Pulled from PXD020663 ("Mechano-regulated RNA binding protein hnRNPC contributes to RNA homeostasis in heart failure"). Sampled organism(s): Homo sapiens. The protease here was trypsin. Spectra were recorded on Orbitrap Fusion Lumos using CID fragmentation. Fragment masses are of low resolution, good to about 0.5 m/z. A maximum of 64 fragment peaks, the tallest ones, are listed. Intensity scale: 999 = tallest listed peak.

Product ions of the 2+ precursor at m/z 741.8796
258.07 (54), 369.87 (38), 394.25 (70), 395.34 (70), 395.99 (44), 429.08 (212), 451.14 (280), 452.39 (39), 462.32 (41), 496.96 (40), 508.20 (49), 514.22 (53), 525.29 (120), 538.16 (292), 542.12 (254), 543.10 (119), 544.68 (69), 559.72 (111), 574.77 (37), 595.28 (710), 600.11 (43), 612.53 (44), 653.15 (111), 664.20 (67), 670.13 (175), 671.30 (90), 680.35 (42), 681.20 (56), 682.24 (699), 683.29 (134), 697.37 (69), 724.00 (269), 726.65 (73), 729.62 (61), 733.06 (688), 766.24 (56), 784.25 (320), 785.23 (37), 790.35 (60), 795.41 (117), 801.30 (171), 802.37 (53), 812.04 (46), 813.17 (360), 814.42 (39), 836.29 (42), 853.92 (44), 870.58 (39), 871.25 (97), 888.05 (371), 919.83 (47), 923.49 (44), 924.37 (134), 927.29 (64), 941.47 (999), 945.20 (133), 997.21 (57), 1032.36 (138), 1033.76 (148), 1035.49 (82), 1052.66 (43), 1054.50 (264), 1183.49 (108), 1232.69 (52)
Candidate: NGQEIQMSGSK[TMTpro] (very strong)
PTMs: a TMTpro tag on K11; Molecular formula: C54[13C]7H104N16[15N]2O22S; Monoisotopic mass: 1481.7469 Da; Share of listed intensity explained: 77%; Backbone bonds with an ion: 8 of 10; Protein match: Myosin-binding protein C, cardiac-type (MYBPC3, Q14896); Location: 399-409; Organism: Homo sapiens; Residues the ladder does not order: N1-Q3
Assignments:
258.07 54 ?
369.87 38 ?
394.25 70 ?
395.34 70 ?
395.99 44 ?
429.08 212 b(4)
451.14 280 y(1)
452.39 39 ?
462.32 41 ?
496.96 40 ?
508.20 49 ?
514.22 53 a(5)
525.29 120 ?
538.16 292 y(2)
542.12 254 b(5)
543.10 119 b(5) isotope
544.68 69 ?
559.72 111 ?
574.77 37 ?
595.28 710 y(3)
600.11 43 ?
612.53 44 ?
653.15 111 b(6)-17
664.20 67 y(4)-18
670.13 175 b(6)
671.30 90 b(6) isotope
680.35 42 ?
681.20 56 ?
682.24 699 y(4)
683.29 134 y(4) isotope
697.37 69 ?
724.00 269 ?
726.65 73 ?
729.62 61 ?
733.06 688 precursor-18^2
766.24 56 ?
784.25 320 b(7)-17
785.23 37 b(7)-17 isotope
790.35 60 ?
795.41 117 y(5)-18
801.30 171 b(7)
802.37 53 b(7) isotope
812.04 46 ?
813.17 360 y(5)
814.42 39 ?
836.29 42 ?
853.92 44 ?
870.58 39 ?
871.25 97 b(8)-17
888.05 371 b(8)
919.83 47 ?
923.49 44 y(6)-18
924.37 134 y(6)-17
927.29 64 b(9)-18
941.47 999 y(6)
945.20 133 b(9)
997.21 57 ?
1032.36 138 b(10)
1033.76 148 ?
1035.49 82 ?
1052.66 43 ?
1054.50 264 y(7)
1183.49 108 y(8)
1232.69 52 ?